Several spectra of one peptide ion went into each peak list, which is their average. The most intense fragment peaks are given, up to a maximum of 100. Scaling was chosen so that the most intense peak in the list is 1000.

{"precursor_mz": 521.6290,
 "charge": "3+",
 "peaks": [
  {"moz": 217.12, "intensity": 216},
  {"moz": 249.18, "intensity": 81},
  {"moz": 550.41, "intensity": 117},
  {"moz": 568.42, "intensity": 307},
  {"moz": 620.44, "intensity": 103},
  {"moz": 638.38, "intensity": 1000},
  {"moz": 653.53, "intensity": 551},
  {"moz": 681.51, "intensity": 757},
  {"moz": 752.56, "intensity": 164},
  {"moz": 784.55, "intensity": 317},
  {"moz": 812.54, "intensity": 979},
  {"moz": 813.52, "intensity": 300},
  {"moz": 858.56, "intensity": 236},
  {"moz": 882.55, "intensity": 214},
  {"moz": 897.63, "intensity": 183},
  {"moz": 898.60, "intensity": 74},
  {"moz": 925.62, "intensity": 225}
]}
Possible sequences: {"LNRPSIMIYGGTIK": "fairly confident, 90%"}
Elemental formula: C70H119N19O19S | Intensity explained: 81% | Bond coverage: 4 of 13
Annotation: 550.41 b5-H2O | 568.42 b5 | 620.44 y6-H2O | 638.38 y6 | 653.53 a6 | 681.51 b6 | 812.54 b7 | 813.52 b7+i | 882.55 y8 | 897.63 a8 | 925.62 b8

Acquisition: The analysed material came from Zea mays. Ions fragmented via HCD. Fragment tolerance: 0.5 m/z.